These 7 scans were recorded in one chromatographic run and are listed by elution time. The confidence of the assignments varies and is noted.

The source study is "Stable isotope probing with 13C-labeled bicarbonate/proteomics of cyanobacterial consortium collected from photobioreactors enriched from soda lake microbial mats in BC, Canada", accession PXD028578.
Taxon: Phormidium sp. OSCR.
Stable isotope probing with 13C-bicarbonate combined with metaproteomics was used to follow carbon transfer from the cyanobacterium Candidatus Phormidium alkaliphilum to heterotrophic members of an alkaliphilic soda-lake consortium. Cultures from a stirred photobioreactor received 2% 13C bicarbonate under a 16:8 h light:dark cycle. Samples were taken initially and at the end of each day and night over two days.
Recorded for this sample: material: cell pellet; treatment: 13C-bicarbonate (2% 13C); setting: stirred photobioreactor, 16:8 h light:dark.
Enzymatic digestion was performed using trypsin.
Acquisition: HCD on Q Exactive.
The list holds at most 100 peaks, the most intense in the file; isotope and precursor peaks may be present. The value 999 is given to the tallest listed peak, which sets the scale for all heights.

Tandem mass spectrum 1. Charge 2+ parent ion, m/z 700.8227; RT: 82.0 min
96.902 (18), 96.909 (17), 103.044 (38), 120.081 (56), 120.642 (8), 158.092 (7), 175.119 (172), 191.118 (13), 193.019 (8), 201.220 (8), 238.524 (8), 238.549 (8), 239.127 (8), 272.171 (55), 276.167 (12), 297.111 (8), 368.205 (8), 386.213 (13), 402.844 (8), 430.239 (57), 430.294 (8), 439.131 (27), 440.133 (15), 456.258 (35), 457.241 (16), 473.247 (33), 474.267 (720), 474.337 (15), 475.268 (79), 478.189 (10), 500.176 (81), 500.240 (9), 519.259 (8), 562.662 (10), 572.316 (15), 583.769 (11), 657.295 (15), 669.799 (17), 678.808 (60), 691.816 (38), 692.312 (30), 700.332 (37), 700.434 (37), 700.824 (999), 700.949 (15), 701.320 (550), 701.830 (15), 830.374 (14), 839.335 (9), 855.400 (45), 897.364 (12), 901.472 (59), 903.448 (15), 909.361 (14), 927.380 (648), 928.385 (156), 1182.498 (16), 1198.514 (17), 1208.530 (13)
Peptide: FSQDLAQDPTTR and a sodium ion in place of a proton (+21.982 Da), position not fixed by the fragments 40% or none of these 60%
Precursor neutral mass: 1399.631 Da
Ions assigned:
m/z 175.12: y1
m/z 276.17: y2
m/z 474.27: y4
m/z 901.47: y8
m/z 583.77: y10++
m/z 500.18: b4
m/z 927.38: b8
m/z 158.09: y1-NH3
m/z 456.26: y4-H2O
m/z 457.24: y4-NH3
m/z 1208.53: b11-H2O
m/z 691.82: precursor-H2O++
m/z 700.82: precursor++
m/z 120.08: imm(F)
m/z 475.27: y4 isotope
m/z 692.31: precursor-H2O++ isotope
m/z 701.32: precursor++ isotope
m/z 928.39: b8 isotope

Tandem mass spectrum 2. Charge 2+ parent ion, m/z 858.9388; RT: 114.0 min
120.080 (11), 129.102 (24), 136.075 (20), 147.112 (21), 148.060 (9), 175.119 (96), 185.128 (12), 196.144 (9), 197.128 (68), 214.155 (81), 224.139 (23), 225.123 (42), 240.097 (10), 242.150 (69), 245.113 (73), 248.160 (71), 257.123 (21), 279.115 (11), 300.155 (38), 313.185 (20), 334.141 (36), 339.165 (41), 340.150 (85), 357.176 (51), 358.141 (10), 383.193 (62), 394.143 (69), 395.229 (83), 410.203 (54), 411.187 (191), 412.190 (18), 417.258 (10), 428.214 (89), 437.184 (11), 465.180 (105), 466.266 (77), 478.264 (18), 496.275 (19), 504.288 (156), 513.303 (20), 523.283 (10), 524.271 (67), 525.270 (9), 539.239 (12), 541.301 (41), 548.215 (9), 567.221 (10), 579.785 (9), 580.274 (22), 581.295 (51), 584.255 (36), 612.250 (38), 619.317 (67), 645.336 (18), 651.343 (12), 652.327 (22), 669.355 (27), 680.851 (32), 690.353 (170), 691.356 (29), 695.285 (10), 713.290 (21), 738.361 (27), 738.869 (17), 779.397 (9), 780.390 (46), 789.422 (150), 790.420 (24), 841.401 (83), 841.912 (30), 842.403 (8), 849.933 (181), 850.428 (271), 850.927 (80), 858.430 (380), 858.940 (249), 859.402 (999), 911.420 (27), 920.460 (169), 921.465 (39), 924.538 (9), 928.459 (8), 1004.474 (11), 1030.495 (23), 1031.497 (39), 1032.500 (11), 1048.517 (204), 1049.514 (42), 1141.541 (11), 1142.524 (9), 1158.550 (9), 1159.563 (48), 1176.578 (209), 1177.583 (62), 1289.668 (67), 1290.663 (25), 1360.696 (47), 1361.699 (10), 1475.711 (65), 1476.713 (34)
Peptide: QLDALQQMVADSNKR 99%
Precursor neutral mass: 1715.863 Da
Ions assigned:
m/z 175.12: y1
m/z 417.26: y3
m/z 504.29: y4
m/z 619.32: y5
m/z 690.35: y6
m/z 789.42: y7
m/z 920.46: y8
m/z 1048.52: y9
m/z 1176.58: y10
m/z 1289.67: y11
m/z 645.34: y11++
m/z 1360.70: y12
m/z 680.85: y12++
m/z 1475.71: y13
m/z 738.36: y13++
m/z 242.15: b2
m/z 357.18: b3
m/z 428.21: b4
m/z 541.30: b5
m/z 669.36: b6
m/z 928.46: b8
m/z 1031.50: y9-NH3
m/z 1159.56: y10-NH3
m/z 579.79: y10-H2O++
m/z 580.27: y10-NH3++
m/z 224.14: b2-H2O
m/z 225.12: b2-NH3
m/z 339.17: b3-H2O
m/z 340.15: b3-NH3
m/z 410.20: b4-H2O
m/z 411.19: b4-NH3
m/z 523.28: b5-H2O
m/z 524.27: b5-NH3
m/z 651.34: b6-H2O
m/z 652.33: b6-NH3
m/z 779.40: b7-H2O
m/z 780.39: b7-NH3
m/z 911.42: b8-NH3
m/z 214.16: a2
m/z 513.30: a5
m/z 849.93: precursor-H2O++
m/z 850.43: precursor-NH3++
m/z 858.94: precursor++
m/z 185.13: int(AL)
m/z 257.12: int(QQ)
m/z 300.16: int(LDA)
m/z 313.19: int(ALQ)
m/z 412.19: b4-NH3 isotope
m/z 525.27: b5-NH3 isotope
m/z 691.36: y6 isotope
m/z 790.42: y7 isotope
m/z 850.93: precursor-NH3++ isotope
m/z 921.47: y8 isotope
m/z 1032.50: y9-NH3 isotope
m/z 1049.51: y9 isotope
m/z 1177.58: y10 isotope
m/z 1290.66: y11 isotope
m/z 1361.70: y12 isotope
m/z 1476.71: y13 isotope

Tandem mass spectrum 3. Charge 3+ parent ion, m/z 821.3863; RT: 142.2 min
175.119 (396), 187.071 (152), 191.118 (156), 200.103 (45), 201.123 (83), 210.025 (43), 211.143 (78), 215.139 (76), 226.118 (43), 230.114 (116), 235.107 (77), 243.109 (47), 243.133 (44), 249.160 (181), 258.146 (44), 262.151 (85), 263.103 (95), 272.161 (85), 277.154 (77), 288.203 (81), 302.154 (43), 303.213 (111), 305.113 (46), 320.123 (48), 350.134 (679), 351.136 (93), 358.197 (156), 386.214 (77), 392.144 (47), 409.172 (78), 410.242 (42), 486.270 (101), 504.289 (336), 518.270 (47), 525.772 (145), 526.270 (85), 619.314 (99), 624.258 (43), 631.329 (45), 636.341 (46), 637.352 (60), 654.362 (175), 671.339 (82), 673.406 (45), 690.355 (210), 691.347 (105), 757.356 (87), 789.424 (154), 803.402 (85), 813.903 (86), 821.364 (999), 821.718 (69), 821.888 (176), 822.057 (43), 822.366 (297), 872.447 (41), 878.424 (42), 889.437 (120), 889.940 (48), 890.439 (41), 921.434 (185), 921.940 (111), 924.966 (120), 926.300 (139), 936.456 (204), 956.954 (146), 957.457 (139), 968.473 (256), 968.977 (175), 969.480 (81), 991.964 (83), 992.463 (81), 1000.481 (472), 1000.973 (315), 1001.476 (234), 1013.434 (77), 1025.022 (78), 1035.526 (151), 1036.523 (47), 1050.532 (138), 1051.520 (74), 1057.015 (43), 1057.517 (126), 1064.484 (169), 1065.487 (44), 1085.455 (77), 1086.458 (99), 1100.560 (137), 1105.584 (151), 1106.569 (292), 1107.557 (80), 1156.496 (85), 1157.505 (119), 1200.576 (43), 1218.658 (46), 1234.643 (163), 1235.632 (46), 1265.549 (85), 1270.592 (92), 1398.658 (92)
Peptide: GEYLSASQLDALQQM(ox)VADSNKR with a sodium ion in place of a proton (+21.982 Da) (unlocalised) 90%
Precursor neutral mass: 2461.137 Da
Ions assigned:
m/z 175.12: y1
m/z 303.21: y2
m/z 504.29: y4
m/z 619.31: y5
m/z 690.36: y6
m/z 789.42: y7
m/z 936.46: y8
m/z 757.36: y13++
m/z 813.90: y14++
m/z 921.43: y16++
m/z 956.95: y17++
m/z 1000.48: y18++
m/z 1057.02: y19++
m/z 187.07: b2
m/z 350.13: b3
m/z 1086.46: b10
m/z 1157.51: b11
m/z 1270.59: b12
m/z 1398.66: b13
m/z 486.27: y4-H2O
m/z 386.21: y7-H2O++
m/z 924.97: y17-CH4SO++
m/z 968.47: y18-CH4SO++
m/z 991.96: y18-NH3++
m/z 1025.02: y19-CH4SO++
m/z 272.16: int(LSA)
m/z 351.14: b3 isotope
m/z 921.94: y16++ isotope
m/z 957.46: y17++ isotope
m/z 968.98: y18-CH4SO++ isotope
m/z 969.48: y18-CH4SO++ 2nd isotope
m/z 992.46: y18-NH3++ isotope

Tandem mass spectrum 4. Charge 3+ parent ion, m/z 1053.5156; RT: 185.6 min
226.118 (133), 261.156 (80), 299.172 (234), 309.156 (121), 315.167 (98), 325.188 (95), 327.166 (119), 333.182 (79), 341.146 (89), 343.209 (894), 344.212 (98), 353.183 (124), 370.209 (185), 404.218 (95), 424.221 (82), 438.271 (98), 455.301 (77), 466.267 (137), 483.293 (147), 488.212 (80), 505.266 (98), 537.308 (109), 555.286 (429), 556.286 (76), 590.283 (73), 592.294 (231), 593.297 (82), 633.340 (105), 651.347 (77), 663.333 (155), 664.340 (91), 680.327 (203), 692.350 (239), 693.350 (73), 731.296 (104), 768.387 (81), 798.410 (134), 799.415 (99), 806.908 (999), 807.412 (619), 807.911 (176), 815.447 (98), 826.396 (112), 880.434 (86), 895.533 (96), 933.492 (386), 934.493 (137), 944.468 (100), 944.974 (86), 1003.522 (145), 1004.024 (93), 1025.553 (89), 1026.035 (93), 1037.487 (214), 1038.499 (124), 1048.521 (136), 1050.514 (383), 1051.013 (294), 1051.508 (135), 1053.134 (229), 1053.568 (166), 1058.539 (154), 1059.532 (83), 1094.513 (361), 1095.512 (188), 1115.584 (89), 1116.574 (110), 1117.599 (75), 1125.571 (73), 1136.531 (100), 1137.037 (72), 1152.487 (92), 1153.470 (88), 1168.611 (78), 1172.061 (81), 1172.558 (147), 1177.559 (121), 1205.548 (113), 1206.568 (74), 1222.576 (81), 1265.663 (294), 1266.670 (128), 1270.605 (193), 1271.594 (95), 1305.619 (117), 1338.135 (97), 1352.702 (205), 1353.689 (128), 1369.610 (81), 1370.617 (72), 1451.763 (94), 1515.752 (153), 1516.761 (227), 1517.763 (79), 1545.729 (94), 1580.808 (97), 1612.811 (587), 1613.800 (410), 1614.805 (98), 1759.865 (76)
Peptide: M(ox)GADNGMLAFEPQTVQ(deam)VSPGDTVHWVINK 65% or M(ox)GADNGMLAFEPQTVQVSPGDTVHWVINK as its M+1 isotope 5% or MGADNGM(ox)LAFEPQTVQVSPGDTVHWVINK as its M+1 isotope 5% or none of these 25%
Precursor neutral mass: 3157.525 Da
Ions assigned (first sequence):
m/z 261.16: y2
m/z 1168.61: y10
m/z 1265.66: y11
m/z 633.34: y11++
m/z 1352.70: y12
m/z 1451.76: y13
m/z 1580.81: y14
m/z 1003.52: y18++
m/z 1153.47: b11
m/z 455.30: y4-H2O
m/z 1004.02: y18++ isotope
m/z 1266.67: y11 isotope

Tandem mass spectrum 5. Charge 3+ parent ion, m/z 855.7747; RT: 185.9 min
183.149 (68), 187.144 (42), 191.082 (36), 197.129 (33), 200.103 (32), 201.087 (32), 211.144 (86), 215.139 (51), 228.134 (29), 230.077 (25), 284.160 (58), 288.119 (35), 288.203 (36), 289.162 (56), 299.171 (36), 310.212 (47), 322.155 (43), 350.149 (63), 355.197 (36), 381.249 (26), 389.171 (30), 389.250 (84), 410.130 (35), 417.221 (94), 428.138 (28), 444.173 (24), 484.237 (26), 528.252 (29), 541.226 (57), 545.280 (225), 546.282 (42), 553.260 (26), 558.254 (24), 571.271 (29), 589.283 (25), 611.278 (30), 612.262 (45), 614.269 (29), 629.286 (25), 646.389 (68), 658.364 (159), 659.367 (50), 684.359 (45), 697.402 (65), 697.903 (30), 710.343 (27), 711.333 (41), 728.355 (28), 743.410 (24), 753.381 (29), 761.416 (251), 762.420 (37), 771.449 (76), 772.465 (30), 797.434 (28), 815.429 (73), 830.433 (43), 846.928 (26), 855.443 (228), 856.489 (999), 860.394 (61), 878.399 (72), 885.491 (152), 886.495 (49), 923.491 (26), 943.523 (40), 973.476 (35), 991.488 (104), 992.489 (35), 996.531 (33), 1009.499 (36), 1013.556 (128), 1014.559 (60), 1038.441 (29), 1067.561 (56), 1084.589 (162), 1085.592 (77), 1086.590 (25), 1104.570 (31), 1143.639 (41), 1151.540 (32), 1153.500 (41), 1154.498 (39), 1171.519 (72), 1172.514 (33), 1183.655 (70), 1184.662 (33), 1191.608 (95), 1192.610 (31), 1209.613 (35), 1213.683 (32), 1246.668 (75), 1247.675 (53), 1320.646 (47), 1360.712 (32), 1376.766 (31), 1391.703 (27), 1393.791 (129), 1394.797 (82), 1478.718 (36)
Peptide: NN(deam)GTGIAVGDEAAPLIANNLIQQNR as its M+1 isotope 90%
Precursor neutral mass: 2564.302 Da (M+1 peak)
Ions assigned:
m/z 289.16: y2
m/z 417.22: y3
m/z 545.28: y4
m/z 658.36: y5
m/z 771.45: y6
m/z 885.49: y7
m/z 1183.66: y10
m/z 1393.79: y12
m/z 697.40: y12++
m/z 230.08: b2
m/z 558.25: b6
m/z 629.29: b7
m/z 728.36: b8
m/z 1171.52: b13
m/z 528.25: y4-NH3
m/z 1376.77: y12-NH3
m/z 428.14: b5-NH3
m/z 541.23: b6-NH3
m/z 611.28: b7-H2O
m/z 612.26: b7-NH3
m/z 710.34: b8-H2O
m/z 711.33: b8-NH3
m/z 1153.50: b13-H2O
m/z 855.44: precursor+++
m/z 228.13: int(AVG)
m/z 299.17: int(IAN)
m/z 546.28: y4 isotope
m/z 659.37: y5 isotope
m/z 697.90: y12++ isotope
m/z 886.50: y7 isotope
m/z 1154.50: b13-H2O isotope
m/z 1172.51: b13 isotope
m/z 1184.66: y10 isotope
m/z 1394.80: y12 isotope

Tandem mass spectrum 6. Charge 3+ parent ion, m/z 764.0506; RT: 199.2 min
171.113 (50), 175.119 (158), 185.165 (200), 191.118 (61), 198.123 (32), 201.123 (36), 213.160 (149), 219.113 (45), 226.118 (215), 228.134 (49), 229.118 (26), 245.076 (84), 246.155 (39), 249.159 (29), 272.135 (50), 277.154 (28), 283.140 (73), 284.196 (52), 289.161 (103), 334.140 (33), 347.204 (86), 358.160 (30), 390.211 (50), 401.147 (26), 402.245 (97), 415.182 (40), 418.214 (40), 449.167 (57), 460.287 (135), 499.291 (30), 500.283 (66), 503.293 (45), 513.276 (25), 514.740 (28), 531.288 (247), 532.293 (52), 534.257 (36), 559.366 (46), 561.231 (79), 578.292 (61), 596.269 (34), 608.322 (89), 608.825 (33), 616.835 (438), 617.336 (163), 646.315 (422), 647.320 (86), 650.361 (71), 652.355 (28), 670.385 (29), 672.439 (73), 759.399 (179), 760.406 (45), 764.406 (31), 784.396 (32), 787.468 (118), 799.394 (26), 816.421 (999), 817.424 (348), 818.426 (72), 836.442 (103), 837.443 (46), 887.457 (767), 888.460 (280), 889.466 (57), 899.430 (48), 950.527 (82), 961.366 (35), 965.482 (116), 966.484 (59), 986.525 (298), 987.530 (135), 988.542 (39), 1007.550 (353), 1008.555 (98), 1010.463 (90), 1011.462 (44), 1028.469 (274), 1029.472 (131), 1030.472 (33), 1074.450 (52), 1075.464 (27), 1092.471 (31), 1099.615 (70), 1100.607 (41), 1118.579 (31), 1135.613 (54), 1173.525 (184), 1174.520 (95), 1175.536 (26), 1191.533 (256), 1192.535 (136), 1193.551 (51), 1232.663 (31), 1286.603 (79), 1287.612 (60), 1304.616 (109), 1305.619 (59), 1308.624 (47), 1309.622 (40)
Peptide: LVAGGTGPMDEYLVAGIDEINR 99%
Precursor neutral mass: 2289.130 Da
Ions assigned:
m/z 175.12: y1
m/z 289.16: y2
m/z 402.25: y3
m/z 531.29: y4
m/z 646.32: y5
m/z 759.40: y6
m/z 816.42: y7
m/z 887.46: y8
m/z 986.53: y9
m/z 1099.62: y10
m/z 213.16: b2
m/z 284.20: b3
m/z 499.29: b6
m/z 784.40: b9
m/z 899.43: b10
m/z 1028.47: b11
m/z 1191.53: b12
m/z 1304.62: b13
m/z 272.14: y2-NH3
m/z 513.28: y4-H2O
m/z 799.39: y7-NH3
m/z 1010.46: b11-H2O
m/z 1173.53: b12-H2O
m/z 1286.60: b13-H2O
m/z 185.17: a2
m/z 171.11: int(VA)
m/z 201.12: int(ID-CO)
m/z 228.13: int(IN)
m/z 229.12: int(ID)
m/z 245.08: int(DE)
m/z 249.16: int(YL-CO)
m/z 277.15: int(YL)
m/z 358.16: int(IDE)
m/z 401.15: int(GPMD)
m/z 415.18: int(GIDE)
m/z 532.29: y4 isotope
m/z 647.32: y5 isotope
m/z 760.41: y6 isotope
m/z 817.42: y7 isotope
m/z 818.43: y7 2nd isotope
m/z 888.46: y8 isotope
m/z 889.47: y8 2nd isotope
m/z 987.53: y9 isotope
m/z 988.54: y9 2nd isotope
m/z 1011.46: b11-H2O isotope
m/z 1029.47: b11 isotope
m/z 1030.47: b11 2nd isotope
m/z 1174.52: b12-H2O isotope
m/z 1192.54: b12 isotope
m/z 1287.61: b13-H2O isotope
m/z 1305.62: b13 isotope

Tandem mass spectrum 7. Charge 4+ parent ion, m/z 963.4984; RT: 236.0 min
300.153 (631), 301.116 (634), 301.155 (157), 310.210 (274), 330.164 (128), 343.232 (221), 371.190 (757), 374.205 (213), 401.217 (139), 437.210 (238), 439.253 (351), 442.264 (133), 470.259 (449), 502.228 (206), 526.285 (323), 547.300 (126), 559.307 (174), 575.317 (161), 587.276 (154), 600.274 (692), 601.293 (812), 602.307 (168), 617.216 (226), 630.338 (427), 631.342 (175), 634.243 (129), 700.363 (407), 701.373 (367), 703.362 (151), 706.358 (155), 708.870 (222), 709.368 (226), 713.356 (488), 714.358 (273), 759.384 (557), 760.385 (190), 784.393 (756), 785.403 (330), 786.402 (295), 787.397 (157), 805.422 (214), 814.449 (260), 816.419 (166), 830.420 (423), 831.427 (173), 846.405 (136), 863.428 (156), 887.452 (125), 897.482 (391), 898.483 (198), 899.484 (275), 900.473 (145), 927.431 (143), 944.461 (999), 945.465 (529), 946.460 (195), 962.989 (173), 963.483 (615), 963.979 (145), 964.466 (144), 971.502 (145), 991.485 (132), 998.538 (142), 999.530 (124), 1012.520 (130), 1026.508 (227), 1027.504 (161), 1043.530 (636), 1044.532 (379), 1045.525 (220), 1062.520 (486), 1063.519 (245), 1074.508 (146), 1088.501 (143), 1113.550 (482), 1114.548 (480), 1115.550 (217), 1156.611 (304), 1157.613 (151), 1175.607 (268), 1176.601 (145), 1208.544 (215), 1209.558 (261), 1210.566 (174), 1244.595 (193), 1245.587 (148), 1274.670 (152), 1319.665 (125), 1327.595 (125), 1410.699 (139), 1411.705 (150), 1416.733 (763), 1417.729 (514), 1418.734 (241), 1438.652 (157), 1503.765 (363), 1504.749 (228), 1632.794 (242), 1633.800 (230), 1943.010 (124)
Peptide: AEVAVMVYQALVQDNNFP(ox)VIESPYLVNAEATDVPK as its M+1 isotope 90%
Precursor neutral mass: 3849.964 Da (M+1 peak)
Ions assigned:
m/z 343.23: y3
m/z 559.31: y5
m/z 630.34: y6
m/z 759.38: y7
m/z 830.42: y8
m/z 944.46: y9
m/z 1043.53: y10
m/z 1156.61: y11
m/z 1319.67: y12
m/z 1416.73: y13
m/z 708.87: y13++
m/z 1503.77: y14
m/z 1632.79: y15
m/z 945.47: y34++++
m/z 300.15: b3
m/z 371.19: b4
m/z 470.26: b5
m/z 601.29: b6
m/z 700.36: b7
m/z 863.43: b8
m/z 991.49: b9
m/z 1062.52: b10
m/z 1175.61: b11
m/z 1274.67: b12
m/z 927.43: y9-NH3
m/z 1026.51: y10-NH3
m/z 442.26: a5
m/z 330.16: int(IES)
m/z 374.21: int(PYL)
m/z 401.22: int(VAVM)
m/z 301.16: b3 isotope
m/z 631.34: y6 isotope
m/z 701.37: b7 isotope
m/z 709.37: y13++ isotope
m/z 760.39: y7 isotope
m/z 831.43: y8 isotope
m/z 1027.50: y10-NH3 isotope
m/z 1044.53: y10 isotope
m/z 1063.52: b10 isotope
m/z 1157.61: y11 isotope
m/z 1176.60: b11 isotope
m/z 1417.73: y13 isotope
m/z 1418.73: y13 2nd isotope
m/z 1633.80: y15 isotope